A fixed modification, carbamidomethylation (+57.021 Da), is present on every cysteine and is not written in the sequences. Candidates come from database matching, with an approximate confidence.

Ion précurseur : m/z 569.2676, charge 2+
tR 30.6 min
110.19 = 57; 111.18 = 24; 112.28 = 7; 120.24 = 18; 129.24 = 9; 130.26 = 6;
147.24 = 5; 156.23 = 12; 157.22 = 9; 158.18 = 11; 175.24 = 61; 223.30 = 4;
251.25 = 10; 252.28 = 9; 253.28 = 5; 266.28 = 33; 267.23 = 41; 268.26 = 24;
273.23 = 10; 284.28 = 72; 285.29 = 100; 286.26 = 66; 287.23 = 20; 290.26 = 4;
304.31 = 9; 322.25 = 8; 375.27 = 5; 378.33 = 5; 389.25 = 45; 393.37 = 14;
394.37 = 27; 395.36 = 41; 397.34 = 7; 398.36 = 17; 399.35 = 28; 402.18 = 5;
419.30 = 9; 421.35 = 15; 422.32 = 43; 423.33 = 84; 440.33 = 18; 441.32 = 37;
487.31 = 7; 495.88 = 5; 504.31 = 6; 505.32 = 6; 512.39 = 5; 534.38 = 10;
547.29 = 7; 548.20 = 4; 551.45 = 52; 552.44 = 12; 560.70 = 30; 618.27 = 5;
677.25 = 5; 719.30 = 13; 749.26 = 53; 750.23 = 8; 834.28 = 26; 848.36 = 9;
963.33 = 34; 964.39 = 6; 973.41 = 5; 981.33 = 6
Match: FRDTNDVDR
P(correct): 0.99
PTMs: none
Molecular formula: C46H72N16O18
Calculated monoisotopic mass: 1136.5210 Da
Matched intensity: 25%
Bond coverage: 8 of 8
Source protein: Uncharacterized protein (SPN3US_0043, G5DED6)
Measured neutral mass: 1136.521 Da
Order not shown by the fragments: none
Fragment matches: [(175.24, "y1"), (290.26, "y2"), (304.31, "b2"), (389.25, "y3"), (402.18, "b3-17"), (419.30, "b3"), (495.88, "y8(2+)"), (504.31, "y4"), (560.70, "parent-18(2+)"), (618.27, "y5"), (719.30, "y6"), (749.26, "b6"), (750.23, "b6+i"), (834.28, "y7"), (848.36, "b7"), (963.33, "b8"), (964.39, "b8+i"), (973.41, "y8-17")]

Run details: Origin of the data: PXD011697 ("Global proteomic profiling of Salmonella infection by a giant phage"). The sample originates from Salmonella phage SPN3US. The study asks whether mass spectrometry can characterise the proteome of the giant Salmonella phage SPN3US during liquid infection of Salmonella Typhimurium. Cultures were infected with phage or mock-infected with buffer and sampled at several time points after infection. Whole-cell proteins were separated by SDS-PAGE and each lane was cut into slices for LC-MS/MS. Sample details: material: cells; medium: M9CA medium with glucose. The enzyme used for digestion was trypsin. MS used: Orbitrap Fusion Lumos. Fragment m/z values are accurate only to about 0.5.